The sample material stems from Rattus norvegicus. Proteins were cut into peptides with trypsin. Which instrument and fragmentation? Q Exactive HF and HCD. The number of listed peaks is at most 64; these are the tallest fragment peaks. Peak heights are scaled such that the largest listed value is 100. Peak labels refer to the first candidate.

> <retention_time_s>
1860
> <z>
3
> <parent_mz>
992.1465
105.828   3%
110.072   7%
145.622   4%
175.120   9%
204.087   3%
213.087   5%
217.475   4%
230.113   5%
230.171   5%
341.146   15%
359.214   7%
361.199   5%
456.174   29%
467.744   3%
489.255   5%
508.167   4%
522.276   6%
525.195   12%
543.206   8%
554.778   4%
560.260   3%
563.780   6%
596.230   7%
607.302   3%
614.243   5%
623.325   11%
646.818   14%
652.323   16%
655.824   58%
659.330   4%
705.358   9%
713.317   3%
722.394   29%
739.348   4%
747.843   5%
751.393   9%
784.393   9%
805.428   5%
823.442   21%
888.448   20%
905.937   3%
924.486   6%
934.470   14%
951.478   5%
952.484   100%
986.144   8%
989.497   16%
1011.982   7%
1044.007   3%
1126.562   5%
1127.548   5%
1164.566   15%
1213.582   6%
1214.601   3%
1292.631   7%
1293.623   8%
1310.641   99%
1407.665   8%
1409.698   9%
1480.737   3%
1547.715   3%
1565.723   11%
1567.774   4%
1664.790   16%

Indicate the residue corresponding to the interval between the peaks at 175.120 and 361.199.
The spacing of 186.079 matches tryptophan (W), whose residue mass is 186.079.

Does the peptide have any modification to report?
Yes. Mods: a TMT 6/10/11-plex tag on the N-terminus.

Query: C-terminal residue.
It is arginine (R).

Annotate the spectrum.
175.12  y1 +R
361.20  y2 +W
489.26  y3 +Q
652.32  y4 +Y
751.39  y5 +V
888.45  y6 +H
989.50  y7 +T
1126.56  y8 +H
563.78  y8 2+
1213.58  y9 +S
607.30  y9 2+
1310.64  y10 +P
655.82  y10 2+
1409.70  y11 +V
705.36  y11 2+
1480.74  y12 +A
1567.77  y13 +S
784.39  y13 2+
905.94  y15 2+ +QD
1011.98  y17 2+ +PD
359.21  b1 +(tmt)-E
522.28  b2 +Y
623.33  b3 +T
722.39  b4 +V
823.44  b5 +T
952.48  b6 +E
1164.57  b8 +PD
1292.63  b9 +Q
1407.67  b10 +D
1565.72  b12 +SA
1664.79  b13 +V
554.78  y8-H2O 2+
1293.62  y10-NH3
646.82  y10-H2O 2+
805.43  b5-H2O
934.47  b6-H2O
1547.72  b12-H2O
924.49  a6
986.14  prec-H2O 3+
213.09  internal PD
341.15  internal PDQ
456.17  internal PDQD
543.21  internal PDQDS
560.26  internal PSHTH
614.24  internal PDQDSA
659.33  internal PSHTHV
110.07  imm H
230.17  intact tag

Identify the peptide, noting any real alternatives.
(tmt)-EYTVTEPDQDSAVPSHTHVYQWR (confidence 99%)

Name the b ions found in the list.
b1, b2, b3, b4, b5, b6, b8, b9, b10, b12 and b13.

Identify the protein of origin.
Nidogen 1 (Nid1, F1LM84), residues 587 to 609.

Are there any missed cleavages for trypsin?
None.

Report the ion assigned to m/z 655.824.
At m/z 655.824 the ion is y10 2+, which denotes the last 10 residues (PSHTHVYQWR), charge 2+.